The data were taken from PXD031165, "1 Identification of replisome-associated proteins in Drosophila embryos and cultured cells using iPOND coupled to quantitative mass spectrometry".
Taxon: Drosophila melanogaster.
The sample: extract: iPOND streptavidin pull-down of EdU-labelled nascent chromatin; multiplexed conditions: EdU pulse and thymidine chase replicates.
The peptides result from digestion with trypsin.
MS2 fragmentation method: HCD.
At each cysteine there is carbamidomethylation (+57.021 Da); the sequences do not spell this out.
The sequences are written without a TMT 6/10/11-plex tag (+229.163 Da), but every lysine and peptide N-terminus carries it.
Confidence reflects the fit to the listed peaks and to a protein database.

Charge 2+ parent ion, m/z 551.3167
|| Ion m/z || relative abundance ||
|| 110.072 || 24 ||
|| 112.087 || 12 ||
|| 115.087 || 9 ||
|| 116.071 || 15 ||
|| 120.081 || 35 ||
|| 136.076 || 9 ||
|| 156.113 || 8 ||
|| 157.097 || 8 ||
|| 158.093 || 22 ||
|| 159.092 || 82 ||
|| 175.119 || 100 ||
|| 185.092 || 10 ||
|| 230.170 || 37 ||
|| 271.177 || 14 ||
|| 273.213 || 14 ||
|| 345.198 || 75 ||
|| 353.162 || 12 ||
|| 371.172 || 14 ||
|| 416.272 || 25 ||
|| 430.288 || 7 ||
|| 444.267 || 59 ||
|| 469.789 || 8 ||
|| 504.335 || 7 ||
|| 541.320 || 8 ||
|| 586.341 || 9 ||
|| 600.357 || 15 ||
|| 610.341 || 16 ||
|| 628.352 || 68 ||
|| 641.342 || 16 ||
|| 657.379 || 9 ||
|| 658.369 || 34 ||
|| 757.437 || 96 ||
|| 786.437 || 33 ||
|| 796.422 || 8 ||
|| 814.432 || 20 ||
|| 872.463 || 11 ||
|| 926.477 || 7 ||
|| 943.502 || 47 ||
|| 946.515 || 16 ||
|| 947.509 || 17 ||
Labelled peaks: 112.087 immonium R-NH3, 157.097 int PS-CO, 158.093 y1-NH3, 159.092 immonium W, 175.119 y1, 185.092 int PS, 230.170 whole tag, 271.177 y2-NH3, 345.198 b1, 353.162 int PSW-H2O, 371.172 int PSW, 416.272 a2, 444.267 b2, 541.320 b3, 600.357 a4, 610.341 b4-H2O, 628.352 b4, 641.342 y5-NH3, 658.369 y5, 757.437 y6, 786.437 a5, 796.422 b5-H2O, 814.432 b5
Assignment: DVPSWLR
Estimated confidence: near certain, 99%
Other candidates: -
Mass error: +0.6 ppm
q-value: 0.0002
From protein: Large ribosomal subunit protein mL38 (mRpL38, Q9VY48)
Protein positions: 394-400
Taxon: Drosophila melanogaster
Measured neutral mass: 1100.619 Da
Order not fixed by the main ion series: none